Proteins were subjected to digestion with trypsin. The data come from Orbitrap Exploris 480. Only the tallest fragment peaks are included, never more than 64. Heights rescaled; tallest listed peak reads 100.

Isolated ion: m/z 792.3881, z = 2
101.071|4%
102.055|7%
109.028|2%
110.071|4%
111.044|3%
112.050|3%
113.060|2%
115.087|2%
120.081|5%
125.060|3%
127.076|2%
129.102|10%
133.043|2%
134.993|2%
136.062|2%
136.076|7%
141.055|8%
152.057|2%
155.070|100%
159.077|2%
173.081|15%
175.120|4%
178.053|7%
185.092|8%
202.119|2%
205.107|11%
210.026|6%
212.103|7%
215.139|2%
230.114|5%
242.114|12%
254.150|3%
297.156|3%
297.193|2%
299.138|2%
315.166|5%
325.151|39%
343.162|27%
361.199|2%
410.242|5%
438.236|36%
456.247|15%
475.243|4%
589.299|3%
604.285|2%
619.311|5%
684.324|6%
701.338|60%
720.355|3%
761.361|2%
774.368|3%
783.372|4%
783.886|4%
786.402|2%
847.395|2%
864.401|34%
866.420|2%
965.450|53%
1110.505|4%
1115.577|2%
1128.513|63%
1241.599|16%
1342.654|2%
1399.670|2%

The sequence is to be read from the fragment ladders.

With a charge of 2+, the precursor at m/z 792.3881 amounts to 1582.762 Da as a neutral molecule.

y series, C-terminal residue first, counted from water plus a proton (19.018):
y1 175.120: +156.102 = R
y2 361.199: +186.079 = W
y3 475.243: +114.044 = N
y4 604.285: +129.042 = E
y5 701.338: +97.053 = P
y6 864.401: +163.063 = Y
y7 965.450: +101.049 = T
y8 1128.513: +163.063 = Y
y9 1241.599: +113.086 = L/I
y10 1342.654: +101.055 = T
y11 1399.670: +57.016 = G
Remainder from the last y ion to MH+: 184.10 = a gap that fits P + S (order open)

The b-ion series, read from the N-terminus, with a start of 1.007 (one proton):
b2 185.092: +184.085 = a gap that fits P + S (order open)
b3 242.114: +57.022 = G
b4 343.162: +101.048 = T
b5 456.247: +113.085 = L/I
b6 619.311: +163.064 = Y
b7 720.355: +101.044 = T

Result: [gap 184.085]GTLYTYPENWR, incomplete where a mass is shown. Leu and Ile weigh the same, so both are written L.

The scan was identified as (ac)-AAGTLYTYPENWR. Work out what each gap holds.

(ac)-AA weighs 184.085, for the gap of 184.085.
The peptide's calculated mass is 1582.742 Da.

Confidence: 0.90
Marked peaks:
175.120,y1
361.199,y2
475.243,y3
604.285,y4
701.338,y5
864.401,y6
965.450,y7
1128.513,y8
1241.599,y9
1342.654,y10
1399.670,y11
185.092,b2
242.114,b3
343.162,b4
456.247,b5
619.311,b6
720.355,b7
1110.505,y8-H2O
325.151,b4-H2O
438.236,b5-H2O
315.166,a4
783.372,precursor-H2O 2+
159.077,internal GT
212.103,internal AGT-H2O
215.139,internal TL
230.114,internal AGT
102.055,E immonium
136.076,Y immonium